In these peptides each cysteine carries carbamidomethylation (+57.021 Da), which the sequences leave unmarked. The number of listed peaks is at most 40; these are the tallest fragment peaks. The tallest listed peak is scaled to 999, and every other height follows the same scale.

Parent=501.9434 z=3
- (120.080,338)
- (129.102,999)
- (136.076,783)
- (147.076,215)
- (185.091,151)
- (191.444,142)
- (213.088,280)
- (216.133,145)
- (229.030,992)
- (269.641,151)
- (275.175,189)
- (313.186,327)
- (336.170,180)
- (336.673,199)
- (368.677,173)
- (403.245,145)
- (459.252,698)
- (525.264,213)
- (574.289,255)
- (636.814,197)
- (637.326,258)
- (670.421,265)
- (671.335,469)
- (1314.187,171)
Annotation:
b2(2+): 129.102
imm. Y: 136.076
y1: 147.076
internal PS: 185.091
internal PD: 213.088
internal SK: 216.133
y2: 275.175
internal PSK: 313.186
y6(2+): 336.170
y4: 459.252
internal PDPSK: 525.264
y5: 574.289
b7: 670.421
y6: 671.335
Suggested sequence: KKLASAAYPDPSKQ
Posterior probability: 0.99
Molecular formula: C67H110N18O21
Mass error: -0.6 ppm
Share of listed intensity explained: 65%
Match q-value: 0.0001
From protein: Tyrosine--tRNA ligase, cytoplasmic (YARS1, P54577)
Protein's organism: Homo sapiens

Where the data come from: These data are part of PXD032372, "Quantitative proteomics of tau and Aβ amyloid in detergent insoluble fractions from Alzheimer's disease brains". The sample was sourced from Homo sapiens. Sample conditions: material: frontal cortex; clinical group: Alzheimer's disease. The peptides come from proteins digested with Lys-N. Peptides were fragmented with HCD and the spectra were recorded on Orbitrap Eclipse.